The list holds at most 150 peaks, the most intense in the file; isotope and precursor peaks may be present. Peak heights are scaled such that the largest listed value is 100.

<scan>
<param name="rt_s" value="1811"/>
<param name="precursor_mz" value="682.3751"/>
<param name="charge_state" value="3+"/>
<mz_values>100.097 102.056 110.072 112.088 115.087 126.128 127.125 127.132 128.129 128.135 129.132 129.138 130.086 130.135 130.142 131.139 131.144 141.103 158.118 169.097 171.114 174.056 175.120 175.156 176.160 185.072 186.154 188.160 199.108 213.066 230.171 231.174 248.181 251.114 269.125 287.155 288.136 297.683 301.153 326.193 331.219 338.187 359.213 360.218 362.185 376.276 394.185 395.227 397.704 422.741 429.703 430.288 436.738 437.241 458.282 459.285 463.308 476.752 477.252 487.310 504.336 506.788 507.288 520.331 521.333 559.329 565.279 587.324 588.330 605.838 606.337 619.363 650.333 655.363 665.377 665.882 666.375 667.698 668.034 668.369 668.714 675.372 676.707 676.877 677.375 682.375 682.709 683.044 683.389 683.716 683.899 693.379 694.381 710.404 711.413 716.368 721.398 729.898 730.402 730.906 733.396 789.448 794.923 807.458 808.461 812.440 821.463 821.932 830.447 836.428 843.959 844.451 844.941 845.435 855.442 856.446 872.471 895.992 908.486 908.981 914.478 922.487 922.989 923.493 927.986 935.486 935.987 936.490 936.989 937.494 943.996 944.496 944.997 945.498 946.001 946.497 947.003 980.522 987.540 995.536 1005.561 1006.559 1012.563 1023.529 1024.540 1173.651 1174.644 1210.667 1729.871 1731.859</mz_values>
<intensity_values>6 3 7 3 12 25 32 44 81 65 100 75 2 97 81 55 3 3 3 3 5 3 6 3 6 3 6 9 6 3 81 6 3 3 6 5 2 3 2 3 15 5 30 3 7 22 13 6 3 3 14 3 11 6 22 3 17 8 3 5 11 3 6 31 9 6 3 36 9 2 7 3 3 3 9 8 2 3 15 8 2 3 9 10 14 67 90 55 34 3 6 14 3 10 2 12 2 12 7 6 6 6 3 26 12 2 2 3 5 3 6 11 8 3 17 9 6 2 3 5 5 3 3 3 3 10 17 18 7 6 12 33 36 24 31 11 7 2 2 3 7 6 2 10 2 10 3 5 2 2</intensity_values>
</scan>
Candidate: (+229.16)-EVEERPAPTPW(+3.99)GSK(+229.16)
Assignment confidence: very likely
Calculated monoisotopic mass: 2044.0995 Da
Precursor error: +1.9 ppm
Share of listed intensity explained: 70%
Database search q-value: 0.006
Measured neutral mass: 2044.103 Da
Marked peaks: 376.276 [y1 +K(+229.16)], 463.308 [y2 +S], 520.331 [y3 +G], 710.404 [y4 +W(+3.99)], 807.458 [y5 +P], 1005.561 [y7 +PT], 1173.651 [y9 +PA], 665.377 [y10^2 +R], 729.898 [y11^2 +E], 843.959 [y13^2 +VE], 359.213 [b1 +(+229.16)-E], 458.282 [b2 +V], 587.324 [b3 +E], 716.368 [b4 +E], 872.471 [b5 +R], 436.738 [b5^2], 693.379 [y4-17], 789.448 [y5-18], 395.227 [y5-18^2], 987.540 [y7-18], 855.442 [b5-17], 476.752 [b6-17^2], 1023.529 [b7-17], 331.219 [a1], 430.288 [a2], 559.329 [a3], 682.375 [prec^3], 141.103 [PA-28 internal], 169.097 [PA internal], 171.114 [PT-28 internal], 199.108 [PT internal], 288.136 [PW(+3.99) internal], 102.056 [imm(E)], 112.088 [imm(R-17)], 230.171 [cleaved tag], 126.128 [tag reporter], 127.125 [tag reporter], 127.132 [tag reporter], 128.129 [tag reporter], 128.135 [tag reporter], 129.132 [tag reporter], 129.138 [tag reporter], 130.135 [tag reporter], 130.142 [tag reporter], 131.139 [tag reporter], 131.144 [tag reporter], 231.174 [cleaved tag M+1], 360.218 [b1 M+1], 437.241 [b5^2 M+1], 459.285 [b2 M+1], 477.252 [b6-17^2 M+1], 521.333 [y3 M+1], 588.330 [b3 M+1], 665.882 [y10^2 M+1], 682.709 [prec^3 M+1], 683.044 [prec^3 M+2], 694.381 [y4-17 M+1], 711.413 [y4 M+1], 730.402 [y11^2 M+1], 730.906 [y11^2 M+2], 808.461 [y5 M+1], 856.446 [b5-17 M+1], 1006.559 [y7 M+1], 1024.540 [b7-17 M+1]

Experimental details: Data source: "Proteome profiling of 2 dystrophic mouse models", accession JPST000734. The sample under study is from Mus musculus. The sample: strain: C57BL/6 background; material: tibialis anterior muscle; health: mixed: healthy and Duchenne muscular dystrophy models; time: 80 weeks of age; multiplexed genotypes: wild type, mdx, mdx52 (3 mice each); fraction: IEF fraction 67. For digestion, trypsin was used. Setup: Q Exactive, HCD.